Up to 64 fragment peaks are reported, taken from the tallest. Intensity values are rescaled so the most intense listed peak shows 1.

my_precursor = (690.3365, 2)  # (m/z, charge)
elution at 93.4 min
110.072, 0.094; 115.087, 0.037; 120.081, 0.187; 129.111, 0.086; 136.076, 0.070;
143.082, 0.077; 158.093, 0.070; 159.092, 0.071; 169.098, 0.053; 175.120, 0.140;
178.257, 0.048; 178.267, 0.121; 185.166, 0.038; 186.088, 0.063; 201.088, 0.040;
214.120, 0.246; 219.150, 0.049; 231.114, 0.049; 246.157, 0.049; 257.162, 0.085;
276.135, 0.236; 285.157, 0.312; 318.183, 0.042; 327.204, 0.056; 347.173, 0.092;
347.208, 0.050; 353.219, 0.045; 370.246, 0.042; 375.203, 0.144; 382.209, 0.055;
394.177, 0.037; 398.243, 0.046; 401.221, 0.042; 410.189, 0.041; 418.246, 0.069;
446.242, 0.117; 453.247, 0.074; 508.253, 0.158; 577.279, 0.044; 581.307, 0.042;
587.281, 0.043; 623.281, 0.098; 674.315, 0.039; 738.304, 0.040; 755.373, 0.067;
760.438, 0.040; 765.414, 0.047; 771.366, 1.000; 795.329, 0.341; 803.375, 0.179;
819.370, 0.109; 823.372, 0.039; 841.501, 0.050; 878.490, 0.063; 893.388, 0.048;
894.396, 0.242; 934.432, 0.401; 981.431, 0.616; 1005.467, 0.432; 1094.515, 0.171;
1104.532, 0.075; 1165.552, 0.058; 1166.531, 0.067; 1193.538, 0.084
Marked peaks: 120.081: immonium F; 136.076: immonium Y; 158.093: y1-NH3; 175.120: y1; 246.157: y2; 276.135: b3; 318.183: internal AFV; 347.208: a4; 375.203: b4; 418.246: a5; 446.242: b5; 587.281: y5; 674.315: y6; 771.366: y7; 934.432: y8; 1005.467: b10; 1104.532: y10
Suggested sequence: GAFVAYPSPDEAR (near certain, 99%)
Modifications: none | Molecular formula: C62H90N16O20 | Error: +4.9 ppm | From protein: Probable transcriptional regulator protein, GntR family (RHE_CH02910, Q2K658) | Measured neutral mass: 1378.658 Da
Likely interfering peptide: AAAAISVGDDGFER, 2+, precursor 689.83. Ions: 143.082: b2; 214.120: b3; 285.157: b4; 398.243: b5; 508.253: y4; 623.281: y5; 738.304: y6; 795.329: y7; 894.396: y8; 981.431: y9; 1094.515: y10; 1165.552: y11

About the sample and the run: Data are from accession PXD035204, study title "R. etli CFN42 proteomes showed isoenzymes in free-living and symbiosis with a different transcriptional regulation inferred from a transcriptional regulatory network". The sample was prepared from Rhizobium etli CFN 42. Sample conditions: strain: CFN42; material: bacteroids from root nodules; setting: symbiosis with Phaseolus vulgaris; time: 18 days post-inoculation. The proteins had been digested by trypsin. The instrument in this experiment was LTQ; ions were fragmented by HCD.